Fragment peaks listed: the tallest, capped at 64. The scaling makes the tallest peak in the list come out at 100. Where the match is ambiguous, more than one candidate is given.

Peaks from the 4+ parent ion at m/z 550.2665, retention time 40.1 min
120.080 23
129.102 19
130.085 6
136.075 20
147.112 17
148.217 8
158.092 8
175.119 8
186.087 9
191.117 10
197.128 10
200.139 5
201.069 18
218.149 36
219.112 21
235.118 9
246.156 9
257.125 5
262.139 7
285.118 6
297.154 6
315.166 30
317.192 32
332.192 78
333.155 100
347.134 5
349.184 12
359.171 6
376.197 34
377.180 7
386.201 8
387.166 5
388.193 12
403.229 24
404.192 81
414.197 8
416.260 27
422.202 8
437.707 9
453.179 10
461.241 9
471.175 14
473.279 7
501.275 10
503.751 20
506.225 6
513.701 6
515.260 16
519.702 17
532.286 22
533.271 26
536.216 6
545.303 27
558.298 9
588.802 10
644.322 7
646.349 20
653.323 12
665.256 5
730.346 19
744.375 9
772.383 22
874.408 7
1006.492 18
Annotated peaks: 147.112 -> y1, 262.139 -> y2, 772.383 -> y7, 1006.492 -> y9, 503.751 -> y9²⁺, 588.802 -> y11²⁺, 653.323 -> y12²⁺, 388.193 -> b4, 501.275 -> b5, 558.298 -> b6, 730.346 -> b8, 129.102 -> y1-H2O, 130.085 -> y1-NH3, 644.322 -> y12-H2O²⁺, 186.087 -> b4-NH3²⁺, 473.279 -> a5, 136.075 -> imm Y
Proposed peptide: RGSSIGN[+0.9840]GYEAVPHPQVADDK
Match probability: 0.95
Modified residues: deamidation on N7
Chemical formula: C93H144N28O34
Calculated monoisotopic mass: 2197.0400 Da
Precursor mass error: -1.4 ppm
Cleavages seen: 10 of 20
Precursor neutral mass: 2197.037 Da

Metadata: Species in the dataset: Yarrowia lipolytica and Rhodotorula toruloides. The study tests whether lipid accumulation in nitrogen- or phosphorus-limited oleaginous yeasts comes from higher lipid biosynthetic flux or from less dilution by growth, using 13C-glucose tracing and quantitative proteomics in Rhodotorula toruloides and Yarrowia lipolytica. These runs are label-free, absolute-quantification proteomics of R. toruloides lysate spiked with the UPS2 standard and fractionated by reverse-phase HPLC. Experimental condition: strain: IFO0880; material: cells; method: label-free data-dependent acquisition, Orbitrap Fusion Lumos. The proteins had been digested by trypsin. Fragmentation was done with HCD.